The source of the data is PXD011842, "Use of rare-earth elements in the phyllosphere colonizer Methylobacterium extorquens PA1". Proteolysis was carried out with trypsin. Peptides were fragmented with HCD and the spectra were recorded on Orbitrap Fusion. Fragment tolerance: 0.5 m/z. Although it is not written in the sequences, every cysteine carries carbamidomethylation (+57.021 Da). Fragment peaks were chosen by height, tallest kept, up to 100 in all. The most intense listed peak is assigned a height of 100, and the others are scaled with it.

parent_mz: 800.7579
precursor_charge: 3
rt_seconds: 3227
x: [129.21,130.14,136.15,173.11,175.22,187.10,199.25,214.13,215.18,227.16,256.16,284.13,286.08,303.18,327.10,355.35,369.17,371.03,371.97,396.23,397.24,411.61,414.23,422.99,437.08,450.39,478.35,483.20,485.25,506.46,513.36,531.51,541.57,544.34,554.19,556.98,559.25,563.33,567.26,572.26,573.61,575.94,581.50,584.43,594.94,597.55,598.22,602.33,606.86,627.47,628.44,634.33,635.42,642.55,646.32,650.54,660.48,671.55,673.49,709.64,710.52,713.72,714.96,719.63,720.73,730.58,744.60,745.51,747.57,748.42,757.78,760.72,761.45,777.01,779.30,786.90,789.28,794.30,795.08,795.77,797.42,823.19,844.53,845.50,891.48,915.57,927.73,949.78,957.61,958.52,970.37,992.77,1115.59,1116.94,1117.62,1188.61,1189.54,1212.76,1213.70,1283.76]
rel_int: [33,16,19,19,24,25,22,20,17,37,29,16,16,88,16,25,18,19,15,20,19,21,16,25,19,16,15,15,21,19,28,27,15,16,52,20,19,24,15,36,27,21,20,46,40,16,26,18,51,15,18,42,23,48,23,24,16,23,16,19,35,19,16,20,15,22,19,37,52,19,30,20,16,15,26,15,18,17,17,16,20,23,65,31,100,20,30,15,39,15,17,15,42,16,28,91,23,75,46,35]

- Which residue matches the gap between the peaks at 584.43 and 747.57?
  Peak-to-peak difference 163.14; matches tyrosine (Y), residue mass 163.06.

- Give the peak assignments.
  a1: 129.21
immonium Y: 136.15
y1: 175.22
y2: 303.18
b3-H2O: 396.23
b3: 414.23
b4: 513.36
y4: 531.51
b5: 584.43
b11 2+: 594.94
y11 2+: 606.86
b12-H2O 2+: 634.33
y12 2+: 642.55
y5: 646.32
y6: 745.51
b6: 747.57
b6 isotope: 748.42
precursor-H2O 3+: 795.08
y7: 844.53
y7 isotope: 845.50
b8: 891.48
y8: 957.61
y8 isotope: 958.52
y10: 1115.59
b10: 1117.62
b11: 1188.61
b11 isotope: 1189.54
y11: 1212.76
y11 isotope: 1213.70
y12: 1283.76

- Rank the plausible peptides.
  {"RQEVAYSGPEAPGTIVVDIDKR": "very high, 99%"}

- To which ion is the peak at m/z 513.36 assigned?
  That's b4 at m/z 513.36, in other words the first 4 residues (RQEV), charge 1+.

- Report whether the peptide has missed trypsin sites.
  It contains 2, located after R1 and K21.

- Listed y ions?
  y1, y2, y4, y5, y6, y7, y8, y10, y11 and y12.

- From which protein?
  L,D-TPase catalytic domain-containing protein (BK022_05115, A0A1S1P8K8), residues 73 to 94; it is shared, with other genes numbering 1.